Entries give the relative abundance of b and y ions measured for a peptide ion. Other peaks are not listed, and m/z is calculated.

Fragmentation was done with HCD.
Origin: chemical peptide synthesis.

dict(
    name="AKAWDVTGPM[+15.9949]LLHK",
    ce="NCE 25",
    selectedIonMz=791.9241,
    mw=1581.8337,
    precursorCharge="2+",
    masses=np.array([912.497, 1126.593, 692.358, 811.449, 572.283, 1312.672, 200.139, 772.399, 718.871, 147.113, 1011.566, 284.172, 1383.709, 1436.735, 1299.677, 457.256, 754.428, 271.176, 397.256, 756.406, 829.420]),
    heights=np.array([100, 62, 60, 58, 51, 48, 43, 43, 42, 41, 41, 38, 38, 31, 29, 26, 20, 20, 18, 17, 14]),
    ann=["y8", "y10", "y12++", "y7", "b5", "y11", "b2", "b7", "b13++", "y1", "y9", "y2", "y12", "b13", "b12", "b4", "y6", "b3", "y3", "y13++", "b8"]
)

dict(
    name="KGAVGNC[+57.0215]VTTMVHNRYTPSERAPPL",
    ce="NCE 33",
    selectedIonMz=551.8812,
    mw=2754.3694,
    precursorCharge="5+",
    masses=np.array([657.335, 769.397, 687.324, 884.452, 356.229, 818.931, 527.294, 413.251, 700.868, 866.473, 344.166, 132.102, 623.653, 229.155, 264.150, 934.975, 433.740, 690.358, 589.970, 985.499, 513.267, 326.207, 546.290, 257.161, 444.224, 786.393, 643.846, 682.388, 553.346, 186.124, 967.521, 945.459, 743.702, 1130.584, 397.245, 207.129]),
    heights=np.array([100, 98, 59, 55, 53, 53, 40, 39, 37, 35, 30, 30, 29, 24, 24, 22, 20, 18, 18, 17, 17, 16, 12, 11, 9, 6, 5, 5, 5, 4, 3, 3, 3, 3, 3, 2]),
    ann=["y17+++", "y13++", "b7", "y15++", "b4", "y14++", "b6", "b5", "y12++", "y8", "b7++", "y1", "y16+++", "y2", "b6++", "y16++", "y8++", "y18+++", "y15+++", "y17++", "y13+++", "y3", "y14+++", "b3", "b9++", "b8", "y11++", "y6", "y5", "b2", "y9", "b17++", "y19+++", "y10", "y4", "b5++"]
)

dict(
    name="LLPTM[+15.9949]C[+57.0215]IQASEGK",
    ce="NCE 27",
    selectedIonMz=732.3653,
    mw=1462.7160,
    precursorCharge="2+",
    masses=np.array([619.281, 1237.555, 227.175, 675.823, 204.134, 892.419, 570.755, 491.246, 1039.455, 420.209, 520.231, 1140.502, 333.177, 147.113, 845.426, 572.311, 1044.522, 324.228, 973.485, 425.276]),
    heights=np.array([100, 7, 4, 3, 2, 2, 2, 2, 2, 2, 1, 1, 1, 1, 1, 1, 1, 1, 1, 1]),
    ann=["y11++", "y11", "b2", "y12++", "y2", "y8", "y10++", "y5", "y9", "y4", "y9++", "y10", "y3", "y1", "b7", "b5", "b9", "b3", "b8", "b4"]
)

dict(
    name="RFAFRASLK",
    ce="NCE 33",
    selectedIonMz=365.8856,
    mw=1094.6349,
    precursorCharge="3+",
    masses=np.array([418.730, 339.695, 375.214, 147.113, 522.282, 475.272, 361.221, 304.177, 836.453, 347.229, 749.421, 939.541, 721.436]),
    heights=np.array([100, 58, 41, 35, 21, 19, 18, 14, 12, 9, 8, 4, 2]),
    ann=["b7++", "b5++", "b3", "y1", "b4", "b8++", "y6++", "b2", "b7", "y3", "b6", "y8", "y6"]
)

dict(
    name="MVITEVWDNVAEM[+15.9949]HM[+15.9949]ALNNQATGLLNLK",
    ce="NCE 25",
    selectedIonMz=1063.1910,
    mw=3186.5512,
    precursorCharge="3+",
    masses=np.array([1258.614, 1258.107, 1422.686, 231.116, 1307.641, 1165.067, 1000.998, 1372.163, 1479.228, 1107.554, 574.291, 673.359, 344.200, 965.480, 445.248, 374.240, 1185.659, 657.429, 758.477, 859.438, 1369.780, 487.324, 974.465, 829.514, 827.441]),
    heights=np.array([100, 100, 52, 47, 45, 43, 29, 26, 24, 23, 19, 18, 16, 16, 14, 9, 5, 4, 4, 4, 3, 3, 3, 3, 3]),
    ann=["b11", "y22++", "y25++", "b2", "y23++", "y21++", "y18++", "y24++", "y26++", "y20++", "b5", "b6", "b3", "y17++", "b4", "y3", "y11", "y6", "y7", "b7", "y13", "y4", "b8", "y8", "y15++"]
)

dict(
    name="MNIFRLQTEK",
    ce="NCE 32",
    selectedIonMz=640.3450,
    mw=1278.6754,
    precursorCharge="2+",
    masses=np.array([246.091, 147.113, 921.515, 903.487, 1133.577, 574.825, 1034.599, 377.203, 1148.642, 276.155, 775.428, 662.344, 359.175, 1004.535, 517.803, 774.447, 618.346, 505.262, 452.247, 502.771, 461.261, 506.243, 388.218, 567.292]),
    heights=np.array([100, 53, 51, 41, 38, 35, 33, 30, 22, 19, 19, 18, 17, 17, 16, 16, 13, 6, 4, 3, 2, 2, 1, 1]),
    ann=["b2", "y1", "y7", "b7", "b9", "y9++", "y8", "y3", "y9", "y2", "b6", "b5", "b3", "b8", "y8++", "y6", "y5", "y4", "b7++", "b8++", "y7++", "b4", "b6++", "b9++"]
)

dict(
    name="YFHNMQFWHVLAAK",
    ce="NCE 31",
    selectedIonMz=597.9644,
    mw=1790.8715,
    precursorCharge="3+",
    masses=np.array([147.113, 741.377, 638.398, 672.848, 646.277, 501.340, 402.271, 218.150, 319.703, 695.811, 289.187, 824.478, 448.198, 752.353, 814.911, 821.340, 968.408, 1154.488, 311.139, 971.546, 787.872, 1099.605, 486.277, 411.174, 412.742]),
    heights=np.array([100, 86, 71, 53, 47, 46, 43, 37, 35, 32, 31, 31, 31, 24, 22, 13, 13, 12, 11, 11, 11, 9, 8, 7, 6]),
    ann=["y1", "y12++", "y6", "y11++", "b9++", "y5", "y4", "y2", "y6++", "b10++", "y3", "y7", "b3", "b11++", "y13++", "b6", "b7", "b8", "b2", "y8", "b12++", "y9", "y8++", "b6++", "y7++"]
)